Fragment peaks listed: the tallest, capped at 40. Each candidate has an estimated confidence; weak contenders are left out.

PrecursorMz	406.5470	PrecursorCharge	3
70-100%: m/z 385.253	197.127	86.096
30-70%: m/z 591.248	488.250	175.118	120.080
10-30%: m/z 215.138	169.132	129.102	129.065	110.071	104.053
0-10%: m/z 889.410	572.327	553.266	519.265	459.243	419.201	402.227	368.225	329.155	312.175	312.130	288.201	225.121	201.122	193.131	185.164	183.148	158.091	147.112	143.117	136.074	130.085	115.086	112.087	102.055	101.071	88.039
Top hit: EIGDRFDPLR [high]
Modified residues: none; Precursor mass error: -0.7 ppm; Share of listed intensity explained: 57%; Protein match: P-type Ca(2+) transporter (ATPase1-2B, B7FU88); Location: 961-970; Species: Phaeodactylum tricornutum; Order not shown by the fragments: E1-I2, G3-D4, R5-D7
Annotation: imm. L/I at 86.096; y3+ at 385.253; y1+ at 175.118; y8++ at 488.250; imm. F at 120.080; a2+ at 215.138; int. DRF at 419.201; y6++ at 402.227; a1+ at 102.055; y2+ at 288.201; b2-H2O+ at 225.121; y3++ at 193.131; b5-H2O+ at 553.266; int. GDR at 329.155; y1-NH3+ at 158.091; y3-NH3+ at 368.225; imm. R-NH3 at 112.087; imm. D at 88.039

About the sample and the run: Species of origin: Phaeodactylum tricornutum. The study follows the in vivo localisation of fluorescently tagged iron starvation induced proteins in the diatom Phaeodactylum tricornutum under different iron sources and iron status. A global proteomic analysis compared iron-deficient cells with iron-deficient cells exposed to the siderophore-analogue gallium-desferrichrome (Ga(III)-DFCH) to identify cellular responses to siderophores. Experimental condition: material: cells. Digestion was done with trypsin. MS/MS acquired on Q Exactive Plus.